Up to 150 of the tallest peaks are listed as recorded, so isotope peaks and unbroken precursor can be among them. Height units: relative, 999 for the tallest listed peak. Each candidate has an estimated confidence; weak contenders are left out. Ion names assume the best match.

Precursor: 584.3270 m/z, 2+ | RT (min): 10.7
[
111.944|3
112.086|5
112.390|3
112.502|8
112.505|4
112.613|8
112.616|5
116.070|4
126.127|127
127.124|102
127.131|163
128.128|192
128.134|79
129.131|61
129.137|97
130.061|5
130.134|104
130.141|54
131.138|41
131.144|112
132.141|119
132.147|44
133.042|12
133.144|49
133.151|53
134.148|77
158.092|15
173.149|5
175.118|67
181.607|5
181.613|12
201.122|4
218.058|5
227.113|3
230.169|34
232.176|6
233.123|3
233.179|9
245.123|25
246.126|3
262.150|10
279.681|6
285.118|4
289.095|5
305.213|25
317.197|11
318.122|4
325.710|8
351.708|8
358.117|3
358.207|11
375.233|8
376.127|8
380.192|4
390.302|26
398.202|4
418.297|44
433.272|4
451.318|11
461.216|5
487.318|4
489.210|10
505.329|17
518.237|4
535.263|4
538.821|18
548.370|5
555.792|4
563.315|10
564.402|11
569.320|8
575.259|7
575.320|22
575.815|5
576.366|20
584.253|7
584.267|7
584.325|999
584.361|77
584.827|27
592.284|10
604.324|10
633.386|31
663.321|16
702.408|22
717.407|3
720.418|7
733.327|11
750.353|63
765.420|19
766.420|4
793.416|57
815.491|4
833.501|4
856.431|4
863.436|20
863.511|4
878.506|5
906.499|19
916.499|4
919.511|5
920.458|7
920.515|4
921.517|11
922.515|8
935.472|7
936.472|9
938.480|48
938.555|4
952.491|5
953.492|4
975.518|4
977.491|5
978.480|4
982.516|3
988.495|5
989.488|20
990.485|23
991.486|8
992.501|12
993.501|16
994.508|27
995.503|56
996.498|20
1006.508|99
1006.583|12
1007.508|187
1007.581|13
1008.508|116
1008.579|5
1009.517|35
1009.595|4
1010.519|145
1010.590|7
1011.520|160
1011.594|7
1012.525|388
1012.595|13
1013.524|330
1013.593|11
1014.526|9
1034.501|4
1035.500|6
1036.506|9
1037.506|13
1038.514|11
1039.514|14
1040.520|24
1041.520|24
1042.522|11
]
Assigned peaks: y1 +R (175.118); y2 +S (262.150); y3 +L (375.233); y4 +C(cam) (535.263); y5 +G (592.284); y6 +A (663.321); y7 +S (750.353); b1 +(tmtpro)-I (418.297); b2 +S (505.329); b3 +A (576.366); b4 +G (633.386); b5 +C(cam) (793.416); b6 +L (906.499); y1-NH3 (158.092); y2-NH3 (245.123); y3-NH3 (358.207); y4-NH3 (518.237); y5-NH3 (575.259); y7-NH3 (733.327); b2-H2O (487.318); b7-H2O (975.518); a1 (390.302); a3 (548.370); a5 (765.420); a6 (878.506); p-H2O++ (575.320); p++ (584.325); int. AGC(cam) (289.095); int. SAGC(cam) (376.127); Imm-R-NH3 (112.086); Imm-C(cam) (133.042); cleaved tag (305.213); reporter ion (126.127); reporter ion (127.124); reporter ion (127.131); reporter ion (128.128); reporter ion (128.134); reporter ion (129.131); reporter ion (129.137); reporter ion (130.134); reporter ion (130.141); reporter ion (131.138); reporter ion (131.144); reporter ion (132.141); reporter ion (132.147); reporter ion (133.144); reporter ion (133.151); reporter ion (134.148); y2-NH3 M+1 (246.126); p++ M+1 (584.827); a5 M+1 (766.420)
Best hit: (tmtpro)-ISAGC(cam)LSR - almost certain, 99%
Chemical formula: C42[13C]7H87N13[15N]2O15S
Explained intensity: 56%
Measured neutral mass: 1166.639 Da

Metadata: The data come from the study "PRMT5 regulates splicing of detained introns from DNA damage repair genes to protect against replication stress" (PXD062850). Organism(s): Homo sapiens. Cleaved with trypsin. Instrument used: Orbitrap Eclipse. Fragmentation used: HCD.